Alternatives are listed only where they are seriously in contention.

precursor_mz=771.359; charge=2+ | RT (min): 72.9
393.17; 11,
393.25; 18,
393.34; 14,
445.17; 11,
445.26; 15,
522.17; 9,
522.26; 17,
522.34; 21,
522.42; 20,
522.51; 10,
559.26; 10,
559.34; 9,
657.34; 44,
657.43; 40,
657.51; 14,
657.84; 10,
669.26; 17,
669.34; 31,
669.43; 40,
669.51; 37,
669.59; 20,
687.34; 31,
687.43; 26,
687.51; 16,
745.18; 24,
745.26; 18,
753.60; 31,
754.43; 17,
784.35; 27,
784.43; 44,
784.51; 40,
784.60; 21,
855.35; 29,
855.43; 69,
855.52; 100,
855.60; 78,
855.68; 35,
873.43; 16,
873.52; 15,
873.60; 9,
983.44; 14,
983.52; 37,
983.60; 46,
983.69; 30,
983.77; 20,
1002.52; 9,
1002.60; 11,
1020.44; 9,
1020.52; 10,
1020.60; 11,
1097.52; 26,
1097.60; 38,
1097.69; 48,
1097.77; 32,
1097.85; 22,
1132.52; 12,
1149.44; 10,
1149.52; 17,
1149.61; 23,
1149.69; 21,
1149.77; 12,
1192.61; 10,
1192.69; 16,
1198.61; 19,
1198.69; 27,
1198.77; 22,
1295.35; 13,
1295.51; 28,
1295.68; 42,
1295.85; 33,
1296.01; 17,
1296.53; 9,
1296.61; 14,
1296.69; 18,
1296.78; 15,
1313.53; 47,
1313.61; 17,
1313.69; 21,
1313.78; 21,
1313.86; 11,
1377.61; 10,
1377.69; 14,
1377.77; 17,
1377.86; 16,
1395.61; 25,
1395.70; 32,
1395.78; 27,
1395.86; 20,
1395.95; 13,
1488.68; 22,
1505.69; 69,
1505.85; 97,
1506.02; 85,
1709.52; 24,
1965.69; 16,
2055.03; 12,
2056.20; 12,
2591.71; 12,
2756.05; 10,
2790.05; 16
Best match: DLDTNQADFEFVK, probability 0.99
Modifications: none
Molecular formula: C68H100N16O25
Calculated mass: 1540.7046 Da
Bonds covered: 10 of 12
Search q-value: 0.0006
Protein match: GNAT family N-acetyltransferase (TS59_0176, A0AAE2EHQ5)
Cleavage: one end was not made by the enzyme
Residues the ladder does not order: D1-L2, F11-V12
Ions assigned:
y3+ +FVK	393.25
y4+ +E	522.34
y5+ +F	669.43
y6+ +D	784.43
y7+ +A	855.52
y8+ +Q	983.60
y9+ +N	1097.69
y10+ +T	1198.69
y11+ +D	1313.53
y11++	657.34
b4+	445.26
b5+ +N	559.26
b6+ +Q	687.34
b8+ +AD	873.43
b9+ +F	1020.60
b10+ +E	1149.61
b12+ +FV	1395.70
b9-H2O+	1002.52
b10-NH3+	1132.52
b12-H2O+	1377.77

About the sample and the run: The study's record names Mycoplasmoides genitalium G37 and Mycoplasma mycoides subsp. capri str. GM12. Stationary-phase cells grown in SP4 with maltose, PBS-washed, osmotically lysed, membranes pelleted at 36,000 x g; Rapigest, reduction/alkylation, trypsin/Lys-C digest, C18 cleanup; nanoLC C18 on Orbitrap Velos Pro, top-18 CID DDA. Conditions of this sample: strain: JCVI-Syn3A; material: membrane-enriched cell fraction; genotype: synthetic minimal genome; medium: SP4 medium with 3 mg/mL maltose; time: stationary phase; extract: trypsin/Lys-C digest, C18 cleanup. Digestion protease: trypsin. Run on LTQ Orbitrap Velos Pro. MS2 resolution: low (0.5 m/z tolerance).